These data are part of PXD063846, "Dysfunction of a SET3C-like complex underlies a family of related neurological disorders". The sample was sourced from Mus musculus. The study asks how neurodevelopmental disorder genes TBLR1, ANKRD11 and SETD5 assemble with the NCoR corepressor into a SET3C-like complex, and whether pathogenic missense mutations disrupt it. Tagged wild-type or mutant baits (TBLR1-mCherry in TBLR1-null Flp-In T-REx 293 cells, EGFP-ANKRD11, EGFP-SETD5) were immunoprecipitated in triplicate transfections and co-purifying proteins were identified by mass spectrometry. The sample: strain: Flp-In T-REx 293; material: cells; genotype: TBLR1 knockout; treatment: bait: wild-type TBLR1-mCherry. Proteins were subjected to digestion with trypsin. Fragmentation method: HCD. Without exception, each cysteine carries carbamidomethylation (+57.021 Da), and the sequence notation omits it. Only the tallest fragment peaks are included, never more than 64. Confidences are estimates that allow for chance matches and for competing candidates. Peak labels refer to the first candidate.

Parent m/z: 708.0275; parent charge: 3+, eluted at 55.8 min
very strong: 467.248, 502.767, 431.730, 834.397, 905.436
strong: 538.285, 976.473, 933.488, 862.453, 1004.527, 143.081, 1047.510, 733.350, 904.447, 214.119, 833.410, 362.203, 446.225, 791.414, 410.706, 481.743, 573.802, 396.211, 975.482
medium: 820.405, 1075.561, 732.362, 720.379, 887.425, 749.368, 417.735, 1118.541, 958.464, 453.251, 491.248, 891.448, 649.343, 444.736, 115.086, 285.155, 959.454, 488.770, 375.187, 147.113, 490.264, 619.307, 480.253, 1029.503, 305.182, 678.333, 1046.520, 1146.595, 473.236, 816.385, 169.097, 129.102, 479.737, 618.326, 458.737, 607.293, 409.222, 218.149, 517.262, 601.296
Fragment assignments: 115.086 (AA-CO internal); 129.102 (y1-H2O+); 143.081 (AA internal); 147.113 (y1+); 214.119 (AAA internal); 218.149 (y2+); 285.155 (AAAA internal); 305.182 (y3+); 362.203 (y4+); 396.211 (b8++); 431.730 (b9++); 458.737 (b10-NH3++); 467.248 (b10++); 473.236 (y5-NH3+); 479.737 (y10-H2O++); 490.264 (y5+); 502.767 (b11++); 538.285 (b12++); 573.802 (b13++); 601.296 (y6-NH3+); 618.326 (y6+); 649.343 (b6+); 720.379 (b7+); 733.350 (y7+); 791.414 (b8+); 816.385 (y8-H2O+); 834.397 (y8+); 862.453 (b9+); 887.425 (y9-H2O+); 905.436 (y9+); 933.488 (b10+); 958.464 (y10-H2O+); 959.454 (y10-NH3+); 976.473 (y10+); 1004.527 (b11+); 1029.503 (y11-H2O+); 1047.510 (y11+); 1075.561 (b12+); 1118.541 (y12+); 1146.595 (b13+)
Likeliest peptide: LAQQHAAAAAAAAAATN(deam)QQGSAK
How sure: 55%
Not ruled out: LAQQHAAAAAAAAAATNQ(deam)QGSAK [25%]; LAQQHAAAAAAAAAATNQQ(deam)GSAK [15%]
The site of the modification is ambiguous.
Protein match: F-box-like/WD repeat-containing protein TBL1XR1 (Tbl1xr1, Q8BHJ5)